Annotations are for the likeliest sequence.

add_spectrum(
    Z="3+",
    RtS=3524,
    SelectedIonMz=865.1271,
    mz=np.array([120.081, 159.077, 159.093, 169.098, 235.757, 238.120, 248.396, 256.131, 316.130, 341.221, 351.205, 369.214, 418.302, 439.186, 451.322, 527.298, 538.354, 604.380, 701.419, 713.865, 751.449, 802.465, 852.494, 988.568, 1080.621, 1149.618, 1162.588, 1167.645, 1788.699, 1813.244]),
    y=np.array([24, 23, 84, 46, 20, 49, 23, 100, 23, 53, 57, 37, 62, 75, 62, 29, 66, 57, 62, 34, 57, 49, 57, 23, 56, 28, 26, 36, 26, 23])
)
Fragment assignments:
y1 +K[+304.2071]	451.322
y2 +S	538.354
y3 +Y	701.419
y4 +T	802.465
y9²⁺	713.865
b1 +[+304.2071]-L	418.302
b2 +W	604.380
b3 +F	751.449
b4 +T	852.494
b6 +LD	1080.621
b7 +S	1167.645
b7-H2O	1149.618
int(PPED)	439.186
imm F	120.081
imm W	159.093
Possible peptides:
- [+304.2071]-LWFTLDSPPEDWTYSK[+304.2071], 0.99
Modified residues: a TMTpro tag on the N-terminus and a TMTpro tag on K16
Formula: C111[13C]14H179N21[15N]4O34
Monoisotopic mass: 2592.3397 Da
Precursor mass error: +7.6 ppm
Explained intensity: 59%
Cleavages seen: 10 of 15
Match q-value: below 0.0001
Order not shown by the fragments: L5-D6, P8-W12

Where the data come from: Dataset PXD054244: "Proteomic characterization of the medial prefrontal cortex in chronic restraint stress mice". Organism of origin: Mus musculus. Sample details: material: medial prefrontal cortex. Digestion enzyme: trypsin. Spectra from Orbitrap Fusion Lumos.